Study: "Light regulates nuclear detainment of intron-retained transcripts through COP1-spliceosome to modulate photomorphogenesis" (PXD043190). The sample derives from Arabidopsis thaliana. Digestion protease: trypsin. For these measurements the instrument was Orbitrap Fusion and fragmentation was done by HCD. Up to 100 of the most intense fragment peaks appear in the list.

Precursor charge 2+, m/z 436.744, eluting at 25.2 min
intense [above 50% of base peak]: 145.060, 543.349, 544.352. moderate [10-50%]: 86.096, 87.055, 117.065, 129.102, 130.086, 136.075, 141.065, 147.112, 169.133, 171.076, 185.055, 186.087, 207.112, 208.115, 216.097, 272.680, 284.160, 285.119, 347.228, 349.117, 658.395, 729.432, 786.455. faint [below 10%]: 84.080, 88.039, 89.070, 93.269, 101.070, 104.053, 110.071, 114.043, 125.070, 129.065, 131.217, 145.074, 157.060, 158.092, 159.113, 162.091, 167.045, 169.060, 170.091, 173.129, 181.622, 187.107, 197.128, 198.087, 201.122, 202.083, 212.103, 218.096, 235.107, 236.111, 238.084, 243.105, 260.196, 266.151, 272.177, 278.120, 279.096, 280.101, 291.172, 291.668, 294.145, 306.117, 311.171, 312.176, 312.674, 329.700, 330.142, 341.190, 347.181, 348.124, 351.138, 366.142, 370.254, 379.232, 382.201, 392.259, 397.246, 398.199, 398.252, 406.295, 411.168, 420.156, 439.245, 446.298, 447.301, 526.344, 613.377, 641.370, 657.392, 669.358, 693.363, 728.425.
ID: SGANPVSLK - very strong, 99%
PTMs: none
Formula: C37H65N11O13
Monoisotopic mass: 871.4763 Da
Intensity explained: 40%
Measured neutral mass: 871.473 Da
Fragment matches: y_1+ +K at 147.112, y_2+ +L at 260.196, y_3+ +S at 347.228, y_4+ +V at 446.298, y_5+ +P at 543.349, y_5++ at 272.177, y_6+ +N at 657.392, y_7+ +A at 728.425, b_2+ +SG at 145.060, b_3+ +A at 216.097, b_4+ +N at 330.142, y_1-H2O+ at 129.102, y_1-NH3+ at 130.086, b_3-H2O+ at 198.087, a_2+ at 117.065, internal-PVS-H2O at 266.151, internal-PVS at 284.160, internal-NPV at 311.171, internal-PVSL at 397.246, internal-NPVS at 398.199, K-NH3 immonium at 84.080, L/I immonium at 86.096, N immonium at 87.055